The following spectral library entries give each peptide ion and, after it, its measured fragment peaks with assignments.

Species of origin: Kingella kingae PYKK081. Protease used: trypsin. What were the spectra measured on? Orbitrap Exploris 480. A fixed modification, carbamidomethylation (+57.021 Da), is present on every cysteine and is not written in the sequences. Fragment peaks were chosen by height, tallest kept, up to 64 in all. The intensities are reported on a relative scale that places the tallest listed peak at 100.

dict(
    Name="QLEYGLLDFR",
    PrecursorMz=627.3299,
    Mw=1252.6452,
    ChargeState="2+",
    ions=[(120.081, 9.27, "F immonium"), (136.075, 38.16, "Y immonium"), (159.093, 7.48), (170.061, 18.63), (196.145, 26.42), (197.129, 24.52), (214.155, 37.82, "a2"), (221.093, 7.43, "internal YG"), (224.140, 20.78, "b2-H2O"), (225.124, 18.65, "b2-NH3"), (228.312, 27.83), (228.344, 33.67), (322.188, 100.00, "y2"), (353.184, 14.34, "b3-H2O"), (437.213, 14.66, "y3"), (517.237, 7.70, "b4-NH3"), (550.300, 19.65, "y4"), (572.661, 7.49), (618.325, 16.11, "precursor-H2O²⁺"), (720.403, 59.91, "y6"), (883.457, 40.19, "y7"), (884.472, 11.95), (914.466, 13.67, "b8-H2O"), (1012.513, 58.30, "y8"), (1013.529, 14.88), (1125.596, 8.83, "y9")]
)
Confidence: secure, 99%

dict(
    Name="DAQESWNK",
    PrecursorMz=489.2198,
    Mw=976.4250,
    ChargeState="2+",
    ions=[(129.066, 5.61), (129.102, 39.62, "y1-H2O"), (130.066, 4.52), (130.086, 11.77, "y1-NH3"), (133.061, 34.13), (141.066, 13.50), (143.118, 4.20), (147.113, 22.67, "y1"), (149.045, 3.01), (159.077, 100.00, "a2"), (159.092, 18.25, "W immonium"), (167.056, 7.34), (169.061, 3.93, "b2-H2O"), (184.073, 4.03), (186.088, 5.00), (187.071, 32.50, "b2"), (187.104, 7.68), (195.077, 2.80), (199.072, 2.71), (200.104, 5.49, "internal AQ"), (204.098, 8.65), (216.100, 3.80), (226.083, 5.95), (226.120, 10.27), (227.066, 8.72), (228.312, 5.10), (228.345, 5.12), (241.082, 6.25), (243.109, 4.69), (243.146, 3.52, "y2-H2O"), (244.093, 28.22), (244.129, 9.74, "y2-NH3"), (246.125, 3.81, "internal SW-CO"), (246.182, 5.59), (258.109, 7.82, "internal QE"), (261.156, 38.77, "y2"), (274.121, 6.57, "internal SW"), (297.119, 3.10, "b3-H2O"), (301.131, 3.28, "internal WN"), (315.130, 6.13, "b3"), (328.116, 3.71), (345.144, 2.71, "internal QES"), (371.231, 4.60), (378.180, 2.83), (385.152, 4.06), (400.985, 15.47), (414.679, 3.12), (418.995, 57.96), (447.236, 14.58, "y3"), (486.202, 5.04), (496.183, 3.73), (513.208, 2.71), (534.268, 34.74, "y4"), (589.330, 9.83), (621.324, 9.07), (628.258, 4.40), (645.299, 13.42, "y5-H2O"), (663.311, 36.60, "y5"), (734.407, 5.71), (756.336, 5.47), (773.357, 31.64, "y6-H2O"), (774.345, 36.28, "y6-NH3"), (791.370, 17.86, "y6"), (872.390, 3.44)]
)
Confidence: secure, 99%